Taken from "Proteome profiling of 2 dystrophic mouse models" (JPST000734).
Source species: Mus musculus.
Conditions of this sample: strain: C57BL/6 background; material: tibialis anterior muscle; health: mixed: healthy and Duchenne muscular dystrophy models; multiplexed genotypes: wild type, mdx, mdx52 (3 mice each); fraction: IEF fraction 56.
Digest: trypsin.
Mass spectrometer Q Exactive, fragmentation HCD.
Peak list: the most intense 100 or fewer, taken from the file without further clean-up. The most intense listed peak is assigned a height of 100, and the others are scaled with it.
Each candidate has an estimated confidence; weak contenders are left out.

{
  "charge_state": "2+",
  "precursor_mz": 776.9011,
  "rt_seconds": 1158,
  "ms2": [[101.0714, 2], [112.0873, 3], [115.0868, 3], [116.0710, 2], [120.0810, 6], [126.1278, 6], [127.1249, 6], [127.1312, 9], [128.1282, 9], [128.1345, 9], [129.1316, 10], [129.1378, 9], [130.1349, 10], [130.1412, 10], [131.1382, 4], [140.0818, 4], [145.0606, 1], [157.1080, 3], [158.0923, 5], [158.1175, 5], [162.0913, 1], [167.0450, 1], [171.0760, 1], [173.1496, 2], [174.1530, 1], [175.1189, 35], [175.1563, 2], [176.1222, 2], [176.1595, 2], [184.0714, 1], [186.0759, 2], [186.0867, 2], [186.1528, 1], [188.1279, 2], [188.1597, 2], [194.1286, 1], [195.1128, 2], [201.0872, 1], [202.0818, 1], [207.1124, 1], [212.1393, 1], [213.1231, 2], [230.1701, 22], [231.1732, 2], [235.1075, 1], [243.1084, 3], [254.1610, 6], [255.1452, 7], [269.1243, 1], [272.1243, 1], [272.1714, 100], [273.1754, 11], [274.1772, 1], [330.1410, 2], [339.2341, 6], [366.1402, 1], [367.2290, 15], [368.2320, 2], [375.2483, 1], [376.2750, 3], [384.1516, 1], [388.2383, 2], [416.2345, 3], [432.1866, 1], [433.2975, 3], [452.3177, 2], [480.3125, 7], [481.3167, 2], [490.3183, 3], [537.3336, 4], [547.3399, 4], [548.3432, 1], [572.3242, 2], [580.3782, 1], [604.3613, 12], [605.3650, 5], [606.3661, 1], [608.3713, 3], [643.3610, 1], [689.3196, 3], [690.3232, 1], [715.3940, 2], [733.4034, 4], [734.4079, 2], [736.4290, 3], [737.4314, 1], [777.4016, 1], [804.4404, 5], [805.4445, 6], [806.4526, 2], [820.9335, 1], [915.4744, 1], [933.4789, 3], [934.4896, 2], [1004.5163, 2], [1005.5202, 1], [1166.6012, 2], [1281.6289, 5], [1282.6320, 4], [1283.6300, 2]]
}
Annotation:
y1: 175.1189
y2: 272.1714
b1: 367.2290
b2: 480.3125
b3: 537.3336
b4: 608.3713
b5: 736.4290
b9: 1166.6012
b10: 1281.6289
y1-H2O: 157.1080
y1-NH3: 158.0923
y2-H2O: 254.1610
y2-NH3: 255.1452
b6-H2O: 805.4445
a1: 339.2341
a2: 452.3177
a4: 580.3782
immonium Q: 101.0714
immonium R-NH3: 112.0873
intact tag: 230.1701
reporter: 126.1278
reporter: 127.1249
reporter: 127.1312
reporter: 128.1282
reporter: 128.1345
reporter: 129.1316
reporter: 129.1378
reporter: 130.1349
reporter: 130.1412
reporter: 131.1382
y1 isotope: 176.1222
intact tag isotope: 231.1732
y2 isotope: 273.1754
y2 2nd isotope: 274.1772
b1 isotope: 368.2320
b2 isotope: 481.3167
b5 isotope: 737.4314
b6-H2O isotope: 806.4526
b10 isotope: 1282.6320
b10 2nd isotope: 1283.6300
Suggested sequence: (tmt)-HIGAQSVEDDPR (confidence 99%)
Molecular formula: C62[13C]4H106N19[15N]O23
Precursor mass error: +2.1 ppm
Cleavages seen: 8 of 11
Source protein: Nebulin (Neb, A0A571BF58)
Residues: 4015-4026
Protein's organism: Mus musculus
Order not shown by the fragments: S6-D9